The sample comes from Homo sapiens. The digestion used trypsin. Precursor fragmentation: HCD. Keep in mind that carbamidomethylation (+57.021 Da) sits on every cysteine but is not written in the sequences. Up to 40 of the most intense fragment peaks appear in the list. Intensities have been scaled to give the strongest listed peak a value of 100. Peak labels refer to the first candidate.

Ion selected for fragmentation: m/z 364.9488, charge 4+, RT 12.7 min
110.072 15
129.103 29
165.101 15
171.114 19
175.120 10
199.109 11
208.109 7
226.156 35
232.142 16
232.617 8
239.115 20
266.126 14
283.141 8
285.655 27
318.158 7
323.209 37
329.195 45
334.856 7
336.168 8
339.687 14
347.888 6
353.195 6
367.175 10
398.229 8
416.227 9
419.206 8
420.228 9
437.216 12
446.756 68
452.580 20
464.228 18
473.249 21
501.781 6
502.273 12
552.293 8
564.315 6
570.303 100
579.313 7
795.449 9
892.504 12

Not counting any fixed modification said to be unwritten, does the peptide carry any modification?
None.

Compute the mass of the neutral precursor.
M = (m/z − 1.00728) × 4 = 1455.766 Da.

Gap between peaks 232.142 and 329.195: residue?
The gap amounts to 97.053; the matching residue is proline (P) at residue mass 97.053.

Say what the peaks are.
[(110.072, "imm. H"), (165.101, "y3++"), (171.114, "a2+"), (175.120, "y1+"), (199.109, "b2+"), (226.156, "int PK"), (232.142, "y2+"), (239.115, "int TH"), (266.126, "int HQ"), (283.141, "b5++"), (285.655, "y6++"), (318.158, "int PTH-H2O"), (323.209, "int PPK"), (329.195, "y3+"), (336.168, "int PTH"), (339.687, "y13++++"), (367.175, "int THQ"), (398.229, "y8++"), (416.227, "y4+"), (419.206, "b4-H2O+"), (420.228, "y12+++"), (437.216, "b4+"), (446.756, "y9++"), (452.580, "y13+++"), (464.228, "int PTHQ"), (473.249, "y5+"), (501.781, "y10-H2O++"), (502.273, "y10-NH3++"), (552.293, "y6-H2O+"), (564.315, "int PPKPGS"), (570.303, "y6+"), (579.313, "y11++"), (795.449, "y8+"), (892.504, "y9+")]

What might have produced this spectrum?
TPTHQPPKPGSPGR [0.99]